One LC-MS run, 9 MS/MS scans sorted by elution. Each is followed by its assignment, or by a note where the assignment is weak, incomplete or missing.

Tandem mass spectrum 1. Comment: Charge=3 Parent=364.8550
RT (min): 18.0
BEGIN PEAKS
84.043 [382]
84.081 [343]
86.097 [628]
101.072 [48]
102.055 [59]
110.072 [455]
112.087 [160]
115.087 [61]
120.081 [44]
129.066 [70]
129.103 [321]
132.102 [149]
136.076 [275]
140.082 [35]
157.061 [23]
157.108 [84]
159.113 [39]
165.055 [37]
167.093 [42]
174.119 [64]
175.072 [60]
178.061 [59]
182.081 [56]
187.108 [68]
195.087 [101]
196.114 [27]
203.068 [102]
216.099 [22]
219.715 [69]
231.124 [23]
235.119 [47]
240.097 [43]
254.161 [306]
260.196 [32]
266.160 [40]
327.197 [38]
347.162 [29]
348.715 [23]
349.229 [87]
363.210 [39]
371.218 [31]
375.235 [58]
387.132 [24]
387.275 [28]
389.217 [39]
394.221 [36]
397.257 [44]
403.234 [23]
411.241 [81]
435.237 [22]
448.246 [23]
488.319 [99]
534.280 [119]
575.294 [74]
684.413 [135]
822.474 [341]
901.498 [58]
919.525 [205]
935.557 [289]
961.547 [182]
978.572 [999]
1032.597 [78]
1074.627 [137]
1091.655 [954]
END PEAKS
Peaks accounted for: none
Peptide call: no peptide assigned

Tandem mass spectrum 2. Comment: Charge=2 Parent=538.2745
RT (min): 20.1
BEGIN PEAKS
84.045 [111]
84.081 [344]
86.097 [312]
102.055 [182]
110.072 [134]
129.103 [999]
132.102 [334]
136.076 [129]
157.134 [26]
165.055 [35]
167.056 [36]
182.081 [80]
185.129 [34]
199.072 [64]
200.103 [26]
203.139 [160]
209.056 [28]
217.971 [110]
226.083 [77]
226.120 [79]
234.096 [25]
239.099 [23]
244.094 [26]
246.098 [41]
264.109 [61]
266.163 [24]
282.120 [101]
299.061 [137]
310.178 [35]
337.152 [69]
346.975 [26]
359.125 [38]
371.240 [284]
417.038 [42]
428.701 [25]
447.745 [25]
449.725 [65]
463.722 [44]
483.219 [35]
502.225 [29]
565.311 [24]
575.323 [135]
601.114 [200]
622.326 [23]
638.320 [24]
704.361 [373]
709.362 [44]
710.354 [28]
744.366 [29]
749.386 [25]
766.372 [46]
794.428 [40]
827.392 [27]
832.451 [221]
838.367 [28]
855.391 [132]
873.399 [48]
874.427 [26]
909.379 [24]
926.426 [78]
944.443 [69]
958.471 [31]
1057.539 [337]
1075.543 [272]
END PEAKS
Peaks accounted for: y1 +L (132.102) | y2 +A (203.139) | y5 +RSE (575.323) | y6 +E (704.361) | y7 +K (832.451) | b2 +EN (244.094) | b6 (744.366) | b7 +E (873.399) | b8 +A (944.443) | y2-H2O (185.129) | b2-H2O (226.083) | b4-H2O (483.219) | b7-H2O (855.391) | b8-H2O (926.426) | b8-H2O²⁺ (463.722) | a1 (102.055) | precursor (1075.543) | internal ERSE (502.225) | imm. E-H2O (84.045) | imm. K-NH3 (84.081) | imm. L/I (86.097)
Peptide call: ENKERSEAL
Match probability: 95%
Molecular formula: C43H74N14O18
Matched intensity: 45%
Organism: Homo sapiens
Residues the ladder does not order: E1-N2, R5-S6

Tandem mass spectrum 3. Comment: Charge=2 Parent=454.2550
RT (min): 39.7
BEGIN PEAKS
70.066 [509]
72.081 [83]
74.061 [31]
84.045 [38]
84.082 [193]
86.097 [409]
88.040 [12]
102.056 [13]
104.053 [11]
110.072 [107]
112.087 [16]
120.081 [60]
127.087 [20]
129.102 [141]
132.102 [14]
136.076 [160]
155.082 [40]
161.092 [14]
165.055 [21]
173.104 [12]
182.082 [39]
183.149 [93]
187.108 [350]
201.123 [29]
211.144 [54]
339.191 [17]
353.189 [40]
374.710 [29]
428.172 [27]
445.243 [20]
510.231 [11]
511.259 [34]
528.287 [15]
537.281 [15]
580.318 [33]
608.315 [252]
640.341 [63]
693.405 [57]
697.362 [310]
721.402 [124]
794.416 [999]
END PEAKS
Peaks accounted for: y2 +PA (187.108) | y6 (640.341) | y7 +G (697.362) | y8 +P (794.416) | b2 +LP (211.144) | b7 (721.402) | a2 (183.149) | a7 (693.405) | precursor-H2O²⁺ (445.243) | internal PG-CO (127.087) | internal PG (155.082) | internal PGPRE (537.281) | internal PGPREA (608.315) | imm. P (70.066) | imm. E-H2O (84.045) | imm. L/I (86.097) | imm. E (102.056) | imm. R-NH3 (112.087)
Peptide call: LPGPREAPA
Match probability: 80%

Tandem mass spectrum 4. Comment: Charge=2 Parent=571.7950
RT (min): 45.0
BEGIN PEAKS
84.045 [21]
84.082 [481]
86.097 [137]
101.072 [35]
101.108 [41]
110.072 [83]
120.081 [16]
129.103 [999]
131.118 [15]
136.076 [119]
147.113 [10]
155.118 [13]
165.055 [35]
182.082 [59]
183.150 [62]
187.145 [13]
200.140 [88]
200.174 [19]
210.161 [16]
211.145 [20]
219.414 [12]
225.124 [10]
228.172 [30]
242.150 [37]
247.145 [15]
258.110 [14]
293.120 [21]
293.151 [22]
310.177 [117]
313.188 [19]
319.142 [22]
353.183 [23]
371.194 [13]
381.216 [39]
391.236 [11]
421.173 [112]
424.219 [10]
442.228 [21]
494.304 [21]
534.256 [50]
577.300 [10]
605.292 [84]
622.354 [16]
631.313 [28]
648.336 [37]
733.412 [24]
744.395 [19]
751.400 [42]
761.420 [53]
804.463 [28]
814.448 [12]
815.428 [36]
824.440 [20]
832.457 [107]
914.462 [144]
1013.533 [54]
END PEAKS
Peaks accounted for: none
Peptide call: unknown
Seems to contain ions of: KVYEQLAKY (2+), giving y1 (182.082) | b2 (228.172) | y2 (310.177) | y3 (381.216) | b3 (391.236) | y5 (622.354) | b5 (648.336) | y6 (751.400) | b6 (761.420) | b7 (832.457) | y7 (914.462) | y8 (1013.533)

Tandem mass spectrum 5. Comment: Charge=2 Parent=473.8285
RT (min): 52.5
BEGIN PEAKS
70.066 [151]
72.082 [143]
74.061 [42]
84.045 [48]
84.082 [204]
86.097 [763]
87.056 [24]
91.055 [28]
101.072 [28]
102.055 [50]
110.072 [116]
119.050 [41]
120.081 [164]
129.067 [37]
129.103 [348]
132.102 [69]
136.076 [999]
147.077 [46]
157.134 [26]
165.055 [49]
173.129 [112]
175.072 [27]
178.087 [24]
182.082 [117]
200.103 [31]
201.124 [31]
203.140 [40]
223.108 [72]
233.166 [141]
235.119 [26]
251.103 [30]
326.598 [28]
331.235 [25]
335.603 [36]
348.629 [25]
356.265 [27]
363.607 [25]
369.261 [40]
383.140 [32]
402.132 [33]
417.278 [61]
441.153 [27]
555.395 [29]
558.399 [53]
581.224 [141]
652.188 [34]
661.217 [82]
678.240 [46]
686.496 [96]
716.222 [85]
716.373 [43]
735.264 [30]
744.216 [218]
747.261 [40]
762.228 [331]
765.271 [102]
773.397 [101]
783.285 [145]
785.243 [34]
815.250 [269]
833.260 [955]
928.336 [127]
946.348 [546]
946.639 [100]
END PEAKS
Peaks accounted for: y1 +L (132.102) | y2 +A (203.140) | y3 +K (331.235) | y5 +KV (558.399) | y6 +K (686.496) | a2 (233.166) | imm. V (72.082) | imm. K-NH3 (84.082) | imm. L/I (86.097) | imm. F (120.081)
Peptide call: LFKKVKAL
Match probability: 85%
Molecular formula: C47H83N11O9
Matched intensity: 21%
Organism: Homo sapiens
Residues the ladder does not order: L1-F2, K4-V5

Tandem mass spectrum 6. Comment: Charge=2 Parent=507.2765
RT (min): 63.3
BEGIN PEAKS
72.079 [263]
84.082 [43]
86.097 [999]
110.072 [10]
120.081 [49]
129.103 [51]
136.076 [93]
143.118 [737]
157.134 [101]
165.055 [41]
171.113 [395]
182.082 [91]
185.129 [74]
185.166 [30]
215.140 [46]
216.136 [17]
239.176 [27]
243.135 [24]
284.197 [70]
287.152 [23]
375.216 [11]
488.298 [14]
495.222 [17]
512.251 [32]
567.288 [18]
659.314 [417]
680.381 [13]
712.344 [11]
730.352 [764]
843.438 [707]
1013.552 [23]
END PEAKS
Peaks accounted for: y1 +Y (182.082) | y4 +RSS (512.251) | y5 +F (659.314) | y6 +A (730.352) | y7 +I (843.438) | b2 +AV (171.113) | b3 +I (284.197) | y4-NH3 (495.222) | y6-H2O (712.344) | a2 (143.118) | internal IA-CO (157.134) | internal IA (185.129) | internal AFR (375.216) | internal IAFR (488.298) | imm. V (72.079) | imm. L/I (86.097) | imm. F (120.081) | imm. Y (136.076)
Peptide call: AVIAFRSSY
Match probability: 98%
Molecular formula: C47H72N12O13
Matched intensity: 93%
Organism: Homo sapiens
Residues the ladder does not order: A1-V2, R6-S8

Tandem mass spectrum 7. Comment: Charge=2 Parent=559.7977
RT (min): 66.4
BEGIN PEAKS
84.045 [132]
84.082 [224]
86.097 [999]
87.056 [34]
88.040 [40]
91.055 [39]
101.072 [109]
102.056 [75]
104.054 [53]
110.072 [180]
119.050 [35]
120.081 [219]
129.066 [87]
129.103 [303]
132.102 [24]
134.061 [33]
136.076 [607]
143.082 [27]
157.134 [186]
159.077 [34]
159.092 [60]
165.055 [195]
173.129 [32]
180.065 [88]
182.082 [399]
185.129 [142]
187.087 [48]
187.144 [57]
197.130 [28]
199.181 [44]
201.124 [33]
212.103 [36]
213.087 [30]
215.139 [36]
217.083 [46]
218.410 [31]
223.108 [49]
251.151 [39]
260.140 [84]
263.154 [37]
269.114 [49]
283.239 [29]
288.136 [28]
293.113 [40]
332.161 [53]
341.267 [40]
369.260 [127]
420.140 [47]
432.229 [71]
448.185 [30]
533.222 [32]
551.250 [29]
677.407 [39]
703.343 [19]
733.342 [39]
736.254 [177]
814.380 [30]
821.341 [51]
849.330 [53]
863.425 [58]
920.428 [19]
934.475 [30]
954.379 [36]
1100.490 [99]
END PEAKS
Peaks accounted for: none
Peptide call: unknown

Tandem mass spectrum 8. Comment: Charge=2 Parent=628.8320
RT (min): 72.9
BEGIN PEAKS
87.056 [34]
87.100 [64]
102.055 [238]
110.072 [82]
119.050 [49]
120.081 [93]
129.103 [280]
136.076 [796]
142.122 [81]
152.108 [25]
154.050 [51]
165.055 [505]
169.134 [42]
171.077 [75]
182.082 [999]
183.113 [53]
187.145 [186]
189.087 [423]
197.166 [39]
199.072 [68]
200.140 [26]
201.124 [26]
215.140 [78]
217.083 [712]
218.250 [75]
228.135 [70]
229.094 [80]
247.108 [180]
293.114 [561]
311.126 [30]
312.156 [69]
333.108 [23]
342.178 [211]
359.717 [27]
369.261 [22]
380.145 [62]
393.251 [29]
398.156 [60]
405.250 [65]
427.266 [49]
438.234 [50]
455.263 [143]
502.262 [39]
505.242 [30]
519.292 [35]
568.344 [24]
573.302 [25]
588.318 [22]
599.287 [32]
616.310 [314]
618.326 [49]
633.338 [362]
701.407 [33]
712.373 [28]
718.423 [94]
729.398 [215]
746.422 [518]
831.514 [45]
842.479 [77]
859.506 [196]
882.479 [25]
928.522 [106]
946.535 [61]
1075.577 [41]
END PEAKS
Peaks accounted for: y1 +Y (182.082) | y2 +E (311.126) | y3 +S (398.156) | b3 +KYL (405.250) | b4 +N (519.292) | b5 +N (633.338) | b6 +I (746.422) | b7 +I (859.506) | b8 +S (946.535) | b9 +E (1075.577) | y2-H2O (293.114) | y3-H2O (380.145) | b4-NH3 (502.262) | b5-NH3 (616.310) | b6-NH3 (729.398) | b7-NH3 (842.479) | b8-H2O (928.522) | a6 (718.423) | a7 (831.514) | internal IS-H2O (183.113) | internal SE-CO (189.087) | internal SE-H2O (199.072) | internal LN-CO (200.140) | internal IS (201.124) | internal SE (217.083) | internal LN (228.135) | internal NN (229.094) | internal LNN (342.178) | internal LNNI (455.263) | internal YLNN (505.242) | imm. N (87.056) | imm. E (102.055) | imm. Y (136.076)
Peptide call: KYLNNIISEY
Match probability: 99%
Molecular formula: C58H89N13O18
Matched intensity: 74%
Organism: Homo sapiens
Residues the ladder does not order: K1-L3

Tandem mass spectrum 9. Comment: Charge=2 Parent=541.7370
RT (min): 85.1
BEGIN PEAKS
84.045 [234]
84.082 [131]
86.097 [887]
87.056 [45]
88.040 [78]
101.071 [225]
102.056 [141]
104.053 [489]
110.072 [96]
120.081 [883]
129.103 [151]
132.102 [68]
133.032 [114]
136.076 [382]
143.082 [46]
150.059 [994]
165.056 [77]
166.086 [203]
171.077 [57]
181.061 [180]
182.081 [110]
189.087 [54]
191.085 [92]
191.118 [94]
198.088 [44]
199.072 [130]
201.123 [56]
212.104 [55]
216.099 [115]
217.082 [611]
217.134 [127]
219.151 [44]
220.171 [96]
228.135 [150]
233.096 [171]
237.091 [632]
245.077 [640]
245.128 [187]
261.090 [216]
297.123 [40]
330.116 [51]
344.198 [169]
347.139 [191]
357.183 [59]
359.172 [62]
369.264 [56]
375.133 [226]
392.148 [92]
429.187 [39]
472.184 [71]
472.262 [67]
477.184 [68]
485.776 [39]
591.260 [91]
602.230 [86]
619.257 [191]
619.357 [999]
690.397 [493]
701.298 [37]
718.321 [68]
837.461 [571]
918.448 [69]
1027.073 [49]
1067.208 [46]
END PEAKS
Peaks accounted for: y1 +M (150.059) | y2 +S (237.091) | b2 +ME (261.090) | b3 +N (375.133) | b4 +P (472.184) | b5 +F (619.257) | b6 +V (718.321) | b5-NH3 (602.230) | b6-NH3 (701.298) | a2 (233.096) | a3 (347.139) | a5 (591.260) | internal PFV (344.198) | internal NPF (359.172) | imm. E-H2O (84.045) | imm. N (87.056) | imm. Q (101.071) | imm. E (102.056) | imm. M (104.053) | imm. F (120.081)
Peptide call: MENPFVQSM
Match probability: 98%
Molecular formula: C46H71N11O15S2
Matched intensity: 40%
Residues the ladder does not order: M1-E2

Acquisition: Taxonomy: Homo sapiens. Sample conditions: extract: MHC class I immunoprecipitated peptides. Data were acquired on peptides that had not been treated with a protease. Source instrument: orbitrap.